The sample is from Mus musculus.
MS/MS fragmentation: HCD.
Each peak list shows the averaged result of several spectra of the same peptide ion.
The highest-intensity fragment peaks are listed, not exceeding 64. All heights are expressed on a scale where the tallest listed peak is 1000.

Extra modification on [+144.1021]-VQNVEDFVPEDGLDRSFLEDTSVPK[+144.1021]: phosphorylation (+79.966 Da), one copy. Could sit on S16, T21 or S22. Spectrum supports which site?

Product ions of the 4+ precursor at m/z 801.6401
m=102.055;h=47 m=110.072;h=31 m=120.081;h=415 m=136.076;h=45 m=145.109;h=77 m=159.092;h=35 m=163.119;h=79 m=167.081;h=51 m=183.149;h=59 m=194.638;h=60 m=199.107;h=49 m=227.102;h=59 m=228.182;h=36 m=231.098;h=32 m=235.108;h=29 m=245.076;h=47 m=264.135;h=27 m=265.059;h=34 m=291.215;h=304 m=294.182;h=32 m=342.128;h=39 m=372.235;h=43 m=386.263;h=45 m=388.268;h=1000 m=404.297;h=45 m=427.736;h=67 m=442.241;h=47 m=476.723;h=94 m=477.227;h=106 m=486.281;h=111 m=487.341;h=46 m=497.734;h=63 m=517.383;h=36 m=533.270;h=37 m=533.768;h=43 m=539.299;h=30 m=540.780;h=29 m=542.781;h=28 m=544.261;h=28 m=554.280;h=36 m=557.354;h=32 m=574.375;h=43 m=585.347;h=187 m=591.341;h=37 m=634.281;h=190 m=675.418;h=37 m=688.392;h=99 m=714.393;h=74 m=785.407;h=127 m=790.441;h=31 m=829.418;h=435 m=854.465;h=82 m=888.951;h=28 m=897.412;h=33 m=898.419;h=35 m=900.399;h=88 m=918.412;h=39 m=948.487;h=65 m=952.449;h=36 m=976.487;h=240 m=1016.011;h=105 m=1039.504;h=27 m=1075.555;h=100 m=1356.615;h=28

The location is S16: [+144.1021]-VQNVEDFVPEDGLDRS[+79.9663]FLEDTSVPK[+144.1021]. It is S16, and not T21, that fits y5 at 675.418 and y6 at 790.441. Placement on S16 fits y4 at 574.375, y5 at 675.418 and y6 at 790.441; placement on S22 does not.

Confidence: 98%
Annotation: 388.268 y2; 829.418 b6; 120.081 F immonium; 291.215 y1; 976.487 b7; 585.347 b4; 486.281 b3; 1016.011 y17-H3PO4++; 1075.555 b8; 145.109 tag ion; 714.393 b5; 948.487 a7; 194.638 y2++; 227.102 int PE; 199.107 int PE-CO; 102.055 E immonium; 245.076 int ED; 442.241 int GLDR; 487.341 y3; 574.375 y4; 372.235 b2; 342.128 int PED; 675.418 y5; 557.354 a4; 790.441 y6